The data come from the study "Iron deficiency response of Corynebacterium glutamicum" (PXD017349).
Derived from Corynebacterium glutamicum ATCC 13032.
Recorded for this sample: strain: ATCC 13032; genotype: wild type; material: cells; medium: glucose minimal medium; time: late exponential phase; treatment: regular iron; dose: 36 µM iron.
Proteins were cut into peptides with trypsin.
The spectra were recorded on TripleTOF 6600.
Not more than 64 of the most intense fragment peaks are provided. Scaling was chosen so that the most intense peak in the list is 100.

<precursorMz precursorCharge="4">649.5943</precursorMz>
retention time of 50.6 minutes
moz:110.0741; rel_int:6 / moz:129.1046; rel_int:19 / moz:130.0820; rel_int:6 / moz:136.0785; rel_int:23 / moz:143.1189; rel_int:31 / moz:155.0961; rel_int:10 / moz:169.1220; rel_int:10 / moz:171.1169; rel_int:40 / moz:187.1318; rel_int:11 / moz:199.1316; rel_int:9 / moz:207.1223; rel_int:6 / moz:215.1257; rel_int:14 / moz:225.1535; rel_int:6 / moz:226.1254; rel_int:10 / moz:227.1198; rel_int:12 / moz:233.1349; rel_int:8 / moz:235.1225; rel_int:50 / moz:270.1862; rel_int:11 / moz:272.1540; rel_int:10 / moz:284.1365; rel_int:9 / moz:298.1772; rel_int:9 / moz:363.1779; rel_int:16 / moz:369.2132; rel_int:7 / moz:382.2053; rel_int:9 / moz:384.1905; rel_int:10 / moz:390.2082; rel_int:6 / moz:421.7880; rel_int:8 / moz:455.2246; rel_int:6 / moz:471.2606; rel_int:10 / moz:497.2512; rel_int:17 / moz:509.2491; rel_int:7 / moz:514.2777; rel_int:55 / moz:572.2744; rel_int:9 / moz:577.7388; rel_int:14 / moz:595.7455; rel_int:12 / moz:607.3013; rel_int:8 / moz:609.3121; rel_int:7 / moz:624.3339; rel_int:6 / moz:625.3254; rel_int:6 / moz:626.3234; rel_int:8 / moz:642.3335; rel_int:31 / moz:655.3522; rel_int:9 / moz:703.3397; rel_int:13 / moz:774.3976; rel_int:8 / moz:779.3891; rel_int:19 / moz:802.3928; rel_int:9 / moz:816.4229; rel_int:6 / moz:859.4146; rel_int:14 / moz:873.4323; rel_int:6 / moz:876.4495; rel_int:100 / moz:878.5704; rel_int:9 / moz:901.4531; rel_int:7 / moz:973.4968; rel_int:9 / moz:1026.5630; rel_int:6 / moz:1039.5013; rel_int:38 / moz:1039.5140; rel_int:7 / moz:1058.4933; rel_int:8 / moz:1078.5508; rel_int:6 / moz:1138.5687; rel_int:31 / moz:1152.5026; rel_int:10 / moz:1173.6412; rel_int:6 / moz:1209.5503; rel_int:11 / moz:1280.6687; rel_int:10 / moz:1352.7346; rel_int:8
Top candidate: VAVVDSTGKDVATTIVYPHQPQNR
Estimated probability: 0.90
Modified residues: none | Chemical formula: C113H183N33O37 | Calculated mass: 2594.3453 Da | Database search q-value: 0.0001 | Residues whose order the peaks leave open: V1-V3, V4-T14, P21-R24
Marked peaks:
110.0741 imm. H
136.0785 imm. Y
143.1189 a2
270.1862 b3
363.1779 int(PHQ)
497.2512 y4-NH3
514.2777 y4
626.3234 y10++
642.3335 y5
779.3891 y6
859.4146 y7-NH3
876.4495 y7
1039.5013 y8
1138.5687 y9